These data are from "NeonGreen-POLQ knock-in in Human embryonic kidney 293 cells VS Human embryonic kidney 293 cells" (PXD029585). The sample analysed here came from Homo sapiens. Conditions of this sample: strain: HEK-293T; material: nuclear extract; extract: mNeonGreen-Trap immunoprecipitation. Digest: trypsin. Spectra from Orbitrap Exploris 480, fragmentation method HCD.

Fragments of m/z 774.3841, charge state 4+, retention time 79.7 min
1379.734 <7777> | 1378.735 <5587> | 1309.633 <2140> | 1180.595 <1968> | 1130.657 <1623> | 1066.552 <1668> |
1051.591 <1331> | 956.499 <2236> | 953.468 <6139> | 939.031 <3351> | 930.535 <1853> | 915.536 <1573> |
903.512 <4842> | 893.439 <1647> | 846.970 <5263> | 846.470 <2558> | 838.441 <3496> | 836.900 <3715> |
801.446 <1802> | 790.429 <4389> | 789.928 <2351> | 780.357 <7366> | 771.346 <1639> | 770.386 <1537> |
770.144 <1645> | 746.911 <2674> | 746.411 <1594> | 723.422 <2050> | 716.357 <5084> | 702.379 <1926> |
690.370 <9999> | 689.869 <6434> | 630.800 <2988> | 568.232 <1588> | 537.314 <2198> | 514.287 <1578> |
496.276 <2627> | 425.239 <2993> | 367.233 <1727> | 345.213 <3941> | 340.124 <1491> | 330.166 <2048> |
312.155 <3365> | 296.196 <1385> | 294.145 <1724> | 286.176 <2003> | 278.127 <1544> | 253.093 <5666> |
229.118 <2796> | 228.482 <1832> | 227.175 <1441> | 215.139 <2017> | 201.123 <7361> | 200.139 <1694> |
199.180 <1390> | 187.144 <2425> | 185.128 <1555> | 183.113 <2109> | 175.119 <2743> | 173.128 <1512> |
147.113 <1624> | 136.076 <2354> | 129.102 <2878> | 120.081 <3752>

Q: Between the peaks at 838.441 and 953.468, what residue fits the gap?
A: Measured gap 115.027 versus residue mass 115.027: a match to aspartate (D).

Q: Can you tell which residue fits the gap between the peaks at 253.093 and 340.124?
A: For a gap of 87.031, the match is serine (S), with residue mass 87.032.

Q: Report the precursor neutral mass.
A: The m/z less the proton mass (1.00728), all multiplied by 4, is 3093.507 Da.

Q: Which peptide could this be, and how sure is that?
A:
1. DHSVEPLRDPNPSDLLENLDDSVFSKR (0.99)

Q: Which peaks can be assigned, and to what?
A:
120.081 → F immonium
175.119 → y1
253.093 → b2
340.124 → b3
537.314 → y4
568.232 → b5
630.800 → b11(2+)
771.346 → b14-18(2+)
780.357 → b14(2+)
836.900 → b15(2+)
838.441 → y7
893.439 → b16(2+)
953.468 → y8
1066.552 → y9
1180.595 → y10
1309.633 → y11
Probably mixed in: EVTLALLSLPETHLVTQQPTK (3+), giving y1 147.113, b2 229.118, b3 330.166, y3 345.213, b5 514.287, y6 702.379, y7 801.446, y9 1051.591, y12 1378.735